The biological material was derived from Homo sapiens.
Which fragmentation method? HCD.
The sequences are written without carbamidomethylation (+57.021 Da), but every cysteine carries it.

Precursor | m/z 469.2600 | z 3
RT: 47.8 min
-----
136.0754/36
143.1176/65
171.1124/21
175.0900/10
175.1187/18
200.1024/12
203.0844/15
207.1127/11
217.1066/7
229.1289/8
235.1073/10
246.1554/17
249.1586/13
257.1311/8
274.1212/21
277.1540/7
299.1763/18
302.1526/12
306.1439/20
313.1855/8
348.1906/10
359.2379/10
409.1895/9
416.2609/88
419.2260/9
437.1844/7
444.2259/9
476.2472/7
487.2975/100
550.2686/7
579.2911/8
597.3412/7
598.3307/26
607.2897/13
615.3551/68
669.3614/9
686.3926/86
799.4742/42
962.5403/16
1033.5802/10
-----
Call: GLMAAYLAQAGLAR
Match probability: 0.99
Alternatives: nothing close
Chemical formula: C62H104N18O17S
Monoisotopic mass: 1404.7548 Da
Share of listed intensity explained: 94%
Bond coverage: 12 of 13
Taxon: Homo sapiens
Explained peaks: 487.30 (y5+); 416.26 (y4+); 686.39 (y7+); 615.36 (y6+); 143.12 (a2+); 799.47 (y8+); 136.08 (Imm-Y); 598.33 (y6-NH3+); 171.11 (b2+); 274.12 (MAA internal); 306.14 (AAY internal); 175.12 (y1+); 246.16 (y2+); 962.54 (y9+); 203.08 (MA internal); 607.29 (b6+); 249.16 (YL-CO internal); 200.10 (AQ internal); 302.15 (b3+); 207.11 (AY-CO internal); 175.09 (MA-CO internal); 235.11 (AY internal); 1033.58 (y10+); 348.19 (AYL internal); 359.24 (y3+); 669.36 (y7-NH3+); 419.23 (AAYL internal); 444.23 (b5+); 313.19 (LAQ internal); 579.29 (a6+); 229.13 (y2-NH3+); 476.25 (YLAQ internal); 277.15 (YL internal); 437.18 (MAAY internal)